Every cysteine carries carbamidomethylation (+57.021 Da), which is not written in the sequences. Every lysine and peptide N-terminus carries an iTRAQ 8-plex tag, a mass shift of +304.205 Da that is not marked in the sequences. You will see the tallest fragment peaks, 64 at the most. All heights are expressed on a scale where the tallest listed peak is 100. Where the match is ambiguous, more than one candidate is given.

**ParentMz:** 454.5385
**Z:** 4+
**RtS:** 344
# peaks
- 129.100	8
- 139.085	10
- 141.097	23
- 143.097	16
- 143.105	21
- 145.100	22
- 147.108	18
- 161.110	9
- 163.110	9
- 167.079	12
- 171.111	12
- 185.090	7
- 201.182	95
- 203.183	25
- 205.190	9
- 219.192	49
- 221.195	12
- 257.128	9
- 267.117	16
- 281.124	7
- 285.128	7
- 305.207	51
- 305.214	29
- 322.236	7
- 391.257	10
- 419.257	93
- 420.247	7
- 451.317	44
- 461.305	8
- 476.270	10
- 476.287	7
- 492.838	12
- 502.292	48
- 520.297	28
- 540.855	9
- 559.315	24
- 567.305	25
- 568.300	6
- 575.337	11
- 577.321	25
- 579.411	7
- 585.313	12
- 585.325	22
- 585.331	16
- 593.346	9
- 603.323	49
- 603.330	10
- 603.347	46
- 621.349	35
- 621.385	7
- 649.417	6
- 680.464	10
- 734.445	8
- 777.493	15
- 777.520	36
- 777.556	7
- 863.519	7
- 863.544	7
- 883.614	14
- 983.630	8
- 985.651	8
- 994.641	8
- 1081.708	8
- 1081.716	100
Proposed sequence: NTTIPTKK (99%)
Mods: only the fixed ones
Elemental formula: C60[13C]21H143N20[15N]3O22
Mass error: -8.0 ppm
Backbone bonds with an ion: 7 of 7
Peaks accounted for: tag ion (305.214), a1 (391.257), b1 (419.257), y1 (451.317), y3++ (492.838), b2-H2O (502.292), b2 (520.297), a3 (593.346), b3-H2O (603.347), b3 (621.349), b4 (734.445), y2 (883.614), y4 (1081.716)

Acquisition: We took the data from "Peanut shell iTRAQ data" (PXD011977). Organism(s): Arachis hypogaea. The peptides come from proteins digested with trypsin. What were the spectra measured on? TripleTOF 5600.